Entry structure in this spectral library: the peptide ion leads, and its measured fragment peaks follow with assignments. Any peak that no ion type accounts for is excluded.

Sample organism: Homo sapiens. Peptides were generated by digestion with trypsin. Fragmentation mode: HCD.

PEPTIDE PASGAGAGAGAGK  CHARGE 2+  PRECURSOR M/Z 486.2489
129.102	27% <y1-H2O>
141.102	89% <a2>
147.113	13% <y1>
159.076	8% <internal AS>
169.097	73% <b2>
186.123	9% <y2-H2O>
204.134	14% <y2>
256.129	11% <b3>
332.192	26% <y4>
403.227	8% <y5>
460.250	29% <y6>
477.244	14% <prec-H2O^2+>
531.285	11% <y7>
588.309	41% <y8>
659.342	8% <y9>
716.362	34% <y10>
803.401	100% <y11>
874.436	49% <y12>
Estimated confidence: very strong